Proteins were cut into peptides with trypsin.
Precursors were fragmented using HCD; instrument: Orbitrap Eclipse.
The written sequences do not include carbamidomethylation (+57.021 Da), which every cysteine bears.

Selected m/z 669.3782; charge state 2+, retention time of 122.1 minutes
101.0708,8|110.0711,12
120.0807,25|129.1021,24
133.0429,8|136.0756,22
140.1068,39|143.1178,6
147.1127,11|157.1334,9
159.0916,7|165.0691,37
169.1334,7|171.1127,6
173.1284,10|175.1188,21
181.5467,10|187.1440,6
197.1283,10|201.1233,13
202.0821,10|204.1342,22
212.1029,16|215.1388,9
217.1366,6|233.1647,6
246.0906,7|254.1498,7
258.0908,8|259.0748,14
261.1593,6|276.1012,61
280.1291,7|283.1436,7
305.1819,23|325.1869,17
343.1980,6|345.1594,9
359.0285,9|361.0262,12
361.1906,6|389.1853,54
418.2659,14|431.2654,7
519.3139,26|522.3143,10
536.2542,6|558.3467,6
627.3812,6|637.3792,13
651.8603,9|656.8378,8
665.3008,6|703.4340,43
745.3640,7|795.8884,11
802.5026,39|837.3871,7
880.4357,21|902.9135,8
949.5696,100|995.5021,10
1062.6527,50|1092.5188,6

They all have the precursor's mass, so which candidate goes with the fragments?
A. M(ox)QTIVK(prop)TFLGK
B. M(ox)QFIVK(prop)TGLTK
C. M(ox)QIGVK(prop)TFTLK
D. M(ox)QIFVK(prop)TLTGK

The answer is D. The b and y ion matches total 4 for A, 8 for B, 6 for C and 12 for D.

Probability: 0.90
Peak assignments: [(147.1127, "y1 +K"), (204.1342, "y2 +G"), (305.1819, "y3 +T"), (418.2659, "y4 +L"), (519.3139, "y5 +T"), (703.4340, "y6 +K(prop)"), (802.5026, "y7 +V"), (949.5696, "y8 +F"), (1062.6527, "y9 +I"), (276.1012, "b2 +M(ox)Q"), (389.1853, "b3 +I"), (536.2542, "b4 +F"), (129.1021, "y1-H2O"), (212.1029, "b2-CH4SO"), (258.0908, "b2-H2O"), (259.0748, "b2-NH3"), (325.1869, "b3-CH4SO"), (361.1906, "a3"), (637.3792, "precursor-CH4SO^2"), (187.1440, "int TL-CO"), (197.1283, "int TL-H2O"), (215.1388, "int TL"), (233.1647, "int IF-CO"), (261.1593, "int IF"), (431.2654, "int FVK(prop)"), (101.0708, "imm(Q)"), (120.0807, "imm(F)")]